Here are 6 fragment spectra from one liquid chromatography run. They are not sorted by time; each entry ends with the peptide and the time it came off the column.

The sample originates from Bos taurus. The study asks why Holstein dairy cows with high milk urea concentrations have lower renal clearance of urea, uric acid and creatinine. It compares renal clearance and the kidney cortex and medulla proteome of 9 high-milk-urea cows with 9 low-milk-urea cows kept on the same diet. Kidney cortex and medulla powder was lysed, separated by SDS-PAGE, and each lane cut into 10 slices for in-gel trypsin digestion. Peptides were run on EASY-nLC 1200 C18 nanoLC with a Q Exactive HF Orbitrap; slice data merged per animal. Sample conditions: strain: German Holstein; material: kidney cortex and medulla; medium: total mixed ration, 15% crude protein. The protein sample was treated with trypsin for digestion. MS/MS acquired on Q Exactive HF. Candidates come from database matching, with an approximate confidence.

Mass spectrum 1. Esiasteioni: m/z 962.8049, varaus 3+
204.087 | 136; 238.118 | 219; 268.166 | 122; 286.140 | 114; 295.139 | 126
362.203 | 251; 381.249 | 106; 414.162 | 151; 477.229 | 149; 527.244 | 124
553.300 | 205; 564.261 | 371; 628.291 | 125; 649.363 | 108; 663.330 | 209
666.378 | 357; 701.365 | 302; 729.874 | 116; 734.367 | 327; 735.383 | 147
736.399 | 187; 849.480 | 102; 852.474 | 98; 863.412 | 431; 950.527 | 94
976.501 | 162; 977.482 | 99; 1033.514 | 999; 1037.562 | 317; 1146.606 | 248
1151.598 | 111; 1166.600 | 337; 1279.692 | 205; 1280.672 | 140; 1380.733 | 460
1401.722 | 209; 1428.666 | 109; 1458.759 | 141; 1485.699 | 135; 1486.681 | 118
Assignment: VGEPGLLSVDC(pam)SEAGPGTLGLEAVSDSGAK - very high
Labelled peaks: 362.203 y4 | 477.229 y5 | 564.261 y6 | 663.330 y7 | 734.367 y8 | 863.412 y9 | 976.501 y10 | 1033.514 y11 | 1146.606 y12 | 1401.722 y15 | 701.365 y15++ | 1458.759 y16 | 729.874 y16++ | 286.140 b3 | 553.300 b6 | 666.378 b7 | 852.474 b9 | 1428.666 b14 | 1485.699 b15 | 268.166 int(PGL) | 381.249 int(PGLL)
Probable second peptide in the scan: SETGGITLESTLSGNAFLK (2+, m/z 962.99): 649.363 y6 | 736.399 y7 | 849.480 y8 | 950.527 y9 | 1037.562 y10 | 1166.600 y11 | 1279.692 y12 | 1380.733 y13
Eluted at 78.5 min

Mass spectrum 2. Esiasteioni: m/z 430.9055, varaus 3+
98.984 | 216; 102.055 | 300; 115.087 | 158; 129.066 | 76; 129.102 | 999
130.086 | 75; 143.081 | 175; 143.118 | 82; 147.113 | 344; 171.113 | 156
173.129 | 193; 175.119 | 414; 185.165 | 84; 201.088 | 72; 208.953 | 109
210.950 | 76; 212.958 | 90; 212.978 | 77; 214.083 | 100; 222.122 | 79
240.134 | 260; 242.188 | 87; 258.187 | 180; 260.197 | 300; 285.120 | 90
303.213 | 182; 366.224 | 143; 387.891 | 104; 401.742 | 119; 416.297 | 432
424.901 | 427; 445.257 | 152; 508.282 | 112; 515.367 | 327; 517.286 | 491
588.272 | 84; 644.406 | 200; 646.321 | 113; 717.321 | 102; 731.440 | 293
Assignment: EKGSSASEVLKR - very high
Labelled peaks: 175.119 y1 | 303.213 y2 | 416.297 y3 | 515.367 y4 | 258.187 y4++ | 644.406 y5 | 731.440 y6 | 366.224 y6++ | 401.742 y7++ | 445.257 y8++ | 517.286 y10++ | 387.891 y11+++ | 508.282 y10-H2O++ | 240.134 b2-H2O | 102.055 a1 | 424.901 parent-H2O+++ | 242.188 int(LK)
Eluted at 16.6 min

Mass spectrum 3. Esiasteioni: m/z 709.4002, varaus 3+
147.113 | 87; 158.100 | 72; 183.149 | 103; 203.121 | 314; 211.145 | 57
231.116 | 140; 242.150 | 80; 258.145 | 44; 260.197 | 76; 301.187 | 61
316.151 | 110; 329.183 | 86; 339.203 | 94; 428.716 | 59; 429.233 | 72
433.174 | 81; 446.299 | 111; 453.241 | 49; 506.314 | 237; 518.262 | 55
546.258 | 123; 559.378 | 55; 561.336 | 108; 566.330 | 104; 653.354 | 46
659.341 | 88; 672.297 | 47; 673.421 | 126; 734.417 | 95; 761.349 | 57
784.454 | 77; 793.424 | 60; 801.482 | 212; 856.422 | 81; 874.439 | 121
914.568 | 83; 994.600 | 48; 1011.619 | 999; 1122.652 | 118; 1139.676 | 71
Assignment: MVSDLIASGIQPLQNLSVLK - very high
Labelled peaks: 147.113 y1 | 260.197 y2 | 446.299 y4 | 559.378 y5 | 673.421 y6 | 801.482 y7 | 914.568 y8 | 1011.619 y9 | 506.314 y9++ | 1139.676 y10 | 231.116 b2 | 433.174 b4 | 546.258 b5 | 659.341 b6 | 874.439 b9 | 784.454 y7-NH3 | 994.600 y9-NH3 | 1122.652 y10-NH3 | 561.336 y10-H2O++ | 856.422 b9-H2O | 203.121 a2 | 518.262 a5 | 183.149 int(PL-CO) | 211.145 int(PL) | 242.150 int(IQ) | 258.145 int(SGI) | 316.151 int(SDL) | 329.183 int(IASG) | 339.203 int(IQP) | 429.233 int(SDLI) | 566.330 int(PLQNL)
Eluted at 83.2 min

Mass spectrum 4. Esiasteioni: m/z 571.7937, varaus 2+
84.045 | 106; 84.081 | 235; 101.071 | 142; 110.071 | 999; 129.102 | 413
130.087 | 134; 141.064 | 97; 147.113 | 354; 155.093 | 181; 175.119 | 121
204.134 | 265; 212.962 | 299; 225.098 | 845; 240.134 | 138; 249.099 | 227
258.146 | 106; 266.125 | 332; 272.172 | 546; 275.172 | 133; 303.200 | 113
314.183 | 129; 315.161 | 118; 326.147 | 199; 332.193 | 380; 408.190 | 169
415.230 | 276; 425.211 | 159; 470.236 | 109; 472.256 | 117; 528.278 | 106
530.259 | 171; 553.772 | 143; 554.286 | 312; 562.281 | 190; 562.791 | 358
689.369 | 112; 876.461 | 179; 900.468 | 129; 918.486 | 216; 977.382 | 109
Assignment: SHTQGSLEVGK - very high
Labelled peaks: 147.113 y1 | 204.134 y2 | 303.200 y3 | 918.486 y9 | 528.278 y10++ | 225.098 b2 | 326.147 b3 | 470.236 b9++ | 129.102 y1-H2O | 130.087 y1-NH3 | 900.468 y9-H2O | 562.791 parent-H2O++ | 240.134 int(GSL-H2O) | 258.146 int(GSL) | 84.045 imm E-H2O | 84.081 imm K-NH3 | 101.071 imm Q | 110.071 imm H
Eluted at 13.1 min

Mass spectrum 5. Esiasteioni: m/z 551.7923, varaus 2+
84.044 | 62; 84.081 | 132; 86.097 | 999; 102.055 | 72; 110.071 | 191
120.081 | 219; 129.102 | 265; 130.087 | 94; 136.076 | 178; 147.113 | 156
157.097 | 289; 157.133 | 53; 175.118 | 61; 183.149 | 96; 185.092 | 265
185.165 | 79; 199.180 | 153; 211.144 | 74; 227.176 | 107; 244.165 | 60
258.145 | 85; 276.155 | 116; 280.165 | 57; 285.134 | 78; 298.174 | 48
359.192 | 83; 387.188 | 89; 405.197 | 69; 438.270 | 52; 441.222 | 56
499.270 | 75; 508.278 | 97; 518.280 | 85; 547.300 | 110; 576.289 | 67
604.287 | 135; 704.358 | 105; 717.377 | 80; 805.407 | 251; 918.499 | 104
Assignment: SPLTWIEEK - very high
Labelled peaks: 147.113 y1 | 276.155 y2 | 405.197 y3 | 518.280 y4 | 704.358 y5 | 805.407 y6 | 918.499 y7 | 508.278 y8++ | 185.092 b2 | 298.174 b3 | 129.102 y1-H2O | 130.087 y1-NH3 | 258.145 y2-H2O | 387.188 y3-H2O | 499.270 y8-H2O++ | 280.165 b3-H2O | 157.097 a2 | 183.149 int(PL-CO) | 211.144 int(PL) | 84.044 imm E-H2O | 84.081 imm K-NH3 | 86.097 imm L/I | 102.055 imm E
Eluted at 57.5 min

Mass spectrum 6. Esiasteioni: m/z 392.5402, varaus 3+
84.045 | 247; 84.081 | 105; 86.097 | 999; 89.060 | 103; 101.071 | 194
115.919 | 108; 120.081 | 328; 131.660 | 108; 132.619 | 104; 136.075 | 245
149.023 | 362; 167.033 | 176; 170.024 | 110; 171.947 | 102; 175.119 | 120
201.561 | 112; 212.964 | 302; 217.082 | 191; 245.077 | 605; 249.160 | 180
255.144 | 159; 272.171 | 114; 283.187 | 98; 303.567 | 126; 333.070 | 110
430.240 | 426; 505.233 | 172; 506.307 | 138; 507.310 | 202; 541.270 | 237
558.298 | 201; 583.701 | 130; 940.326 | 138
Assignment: DEFLIQASPR - very high
Labelled peaks: 175.119 y1 | 272.171 y2 | 430.240 y4 | 558.298 y5 | 245.077 b2 | 505.233 b4 | 255.144 y2-NH3 | 541.270 y5-NH3 | 217.082 a2 | 84.045 imm E-H2O | 86.097 imm L/I | 101.071 imm Q | 120.081 imm F
Eluted at 54.7 min